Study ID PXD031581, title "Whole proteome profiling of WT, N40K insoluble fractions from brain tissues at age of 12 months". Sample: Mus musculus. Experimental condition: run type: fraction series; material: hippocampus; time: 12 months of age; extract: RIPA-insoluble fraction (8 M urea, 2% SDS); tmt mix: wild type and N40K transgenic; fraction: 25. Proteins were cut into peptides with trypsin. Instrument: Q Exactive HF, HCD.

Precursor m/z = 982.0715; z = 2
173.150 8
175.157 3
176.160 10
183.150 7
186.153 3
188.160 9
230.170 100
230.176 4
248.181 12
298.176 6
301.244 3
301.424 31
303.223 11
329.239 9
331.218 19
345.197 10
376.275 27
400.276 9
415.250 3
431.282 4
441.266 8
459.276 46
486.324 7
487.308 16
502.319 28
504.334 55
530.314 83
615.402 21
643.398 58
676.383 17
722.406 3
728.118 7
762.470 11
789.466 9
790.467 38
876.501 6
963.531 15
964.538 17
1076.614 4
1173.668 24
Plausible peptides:
- [TMT6plex]-TQAIFPISSLGDQK[TMT6plex] [99%]
Modified residues: a TMT 6/10/11-plex tag on the N-terminus and a TMT 6/10/11-plex tag on K14
Share of listed intensity explained: 83%
Cleavages seen: 12 of 13
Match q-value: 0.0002
Protein: Protein 4.2 (Epb42, P49222)
Precursor neutral mass: 1962.128 Da
Stretches of unproven order: G11-D12
Interpreted peaks: 230.170 = cleaved tag, 298.176 = int. PIS, 303.223 = a1, 331.218 = b1, 376.275 = y1, 431.282 = a2, 441.266 = b2-H2O, 459.276 = b2, 486.324 = y2-H2O, 487.308 = y2-NH3, 502.319 = a3, 504.334 = y2, 530.314 = b3, 615.402 = a4, 643.398 = b4, 676.383 = y4, 762.470 = a5, 789.466 = y5, 790.467 = b5, 876.501 = y6, 963.531 = y7, 964.538 = y7 iso1, 1076.614 = y8, 1173.668 = y9